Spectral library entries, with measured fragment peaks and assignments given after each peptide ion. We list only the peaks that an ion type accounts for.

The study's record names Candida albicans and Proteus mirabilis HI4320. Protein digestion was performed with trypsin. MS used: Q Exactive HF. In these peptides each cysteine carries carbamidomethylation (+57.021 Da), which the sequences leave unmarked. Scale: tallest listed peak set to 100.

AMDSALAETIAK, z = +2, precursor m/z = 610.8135
129.102 100 y1-H2O
130.086 42 y1-NH3
147.113 76 y1
175.090 57 a2
201.123 26 y2-NH3
203.085 18 b2
218.150 36 y2
256.094 20 int. DSA-H2O
274.101 17 int. DSA
331.233 17 y3
432.282 13 y4
632.364 19 y6
745.442 15 y7
1018.529 13 y10
Match confidence: 99%

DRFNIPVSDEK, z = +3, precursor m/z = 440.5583
120.081 19 immonium F
129.102 47 y1-H2O
130.086 20 y1-NH3
147.113 27 y1
169.133 38 int. PV-CO
175.072 4 int. SD-CO
197.128 17 int. PV
203.066 5 int. SD
255.109 26 b2-NH3
258.145 39 y2-H2O
272.137 16 b2
276.155 22 y2
391.182 4 y3
399.186 15 int. PVSD
418.222 6 int. RFN
419.204 11 b3
460.201 4 y4-H2O
478.213 36 y4
505.251 31 a4
516.223 5 b4-NH3
533.246 100 b4
577.281 14 y5
618.337 36 a5
646.332 12 b5
674.333 25 y6
Match confidence: 99%